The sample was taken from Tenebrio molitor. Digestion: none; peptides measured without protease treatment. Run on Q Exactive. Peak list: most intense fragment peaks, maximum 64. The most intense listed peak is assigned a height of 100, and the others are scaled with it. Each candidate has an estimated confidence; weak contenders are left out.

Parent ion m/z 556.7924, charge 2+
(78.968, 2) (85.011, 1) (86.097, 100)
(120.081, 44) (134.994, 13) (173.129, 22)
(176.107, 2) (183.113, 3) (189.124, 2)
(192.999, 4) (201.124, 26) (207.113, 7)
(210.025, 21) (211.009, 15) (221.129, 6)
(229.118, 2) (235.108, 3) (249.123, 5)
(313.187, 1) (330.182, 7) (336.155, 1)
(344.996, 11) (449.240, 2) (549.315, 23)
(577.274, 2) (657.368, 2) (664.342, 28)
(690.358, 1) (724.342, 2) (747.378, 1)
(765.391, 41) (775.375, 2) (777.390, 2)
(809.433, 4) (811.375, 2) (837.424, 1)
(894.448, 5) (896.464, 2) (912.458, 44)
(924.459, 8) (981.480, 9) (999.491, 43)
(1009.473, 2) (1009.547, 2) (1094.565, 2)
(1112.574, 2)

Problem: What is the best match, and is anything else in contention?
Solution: ISFTDGRFIG
Confidence: 99%

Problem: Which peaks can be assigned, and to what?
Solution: imm L/I = 86.10; imm F = 120.08; a2 = 173.13; b2-H2O = 183.11; y2 = 189.12; b2 = 201.12; internal-SF-CO = 207.11; internal-FT-CO = 221.13; internal-SF = 235.11; internal-FT = 249.12; b3-H2O = 330.18; internal-SFT = 336.16; b4 = 449.24; y5 = 549.32; y6 = 664.34; y7-H2O = 747.38; y7 = 765.39; b7 = 777.39; y8-H2O = 894.45; a8 = 896.46; y8 = 912.46; b8 = 924.46; y9-H2O = 981.48; y9 = 999.49; precursor = 1112.57

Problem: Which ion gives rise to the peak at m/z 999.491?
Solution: It is y9 at m/z 999.491: the last 9 residues (SFTDGRFIG), charge 1+.

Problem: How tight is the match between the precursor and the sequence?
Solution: Theoretical m/z = 556.7904, thus error = +3.6 ppm.